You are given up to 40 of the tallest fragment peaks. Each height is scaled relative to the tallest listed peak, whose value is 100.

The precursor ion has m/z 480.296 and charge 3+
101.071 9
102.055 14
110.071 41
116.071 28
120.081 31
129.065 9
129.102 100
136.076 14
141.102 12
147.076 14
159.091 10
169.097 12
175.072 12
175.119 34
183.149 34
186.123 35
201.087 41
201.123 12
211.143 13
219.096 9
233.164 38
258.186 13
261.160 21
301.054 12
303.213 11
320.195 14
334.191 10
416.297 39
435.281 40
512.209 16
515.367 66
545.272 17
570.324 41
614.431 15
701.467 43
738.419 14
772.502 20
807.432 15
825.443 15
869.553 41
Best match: SSGKPIPASVVLKR (confidence 99%)
Modifications: none | Calculated mass: 1437.8667 Da | Intensity explained: 56% | Backbone bonds with an ion: 9 of 13 | Protein match: A-kinase anchor protein 4 (AKAP4, Q5JQC9) | Residues: 356-369 | Taxon: Homo sapiens | Order not shown by the fragments: G3-I6
Explained peaks: y4 = 515.367; y6 = 701.467; b6 = 570.324; y8 = 869.553; y8++ = 435.281; y3 = 416.297; int GK = 186.123; int PI-CO = 183.149; y1 = 175.119; y7 = 772.502; y5 = 614.431; b9-H2O = 807.432; b9 = 825.443; a2 = 147.076; b8 = 738.419; y4++ = 258.186; int PI = 211.143; b2 = 175.072; int PA-CO = 141.102; int PA = 169.097; y2 = 303.213; b7++ = 334.191

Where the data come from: Material from Homo sapiens was analysed. Sample details: material: ejaculated spermatozoa. Fragmentation | HCD.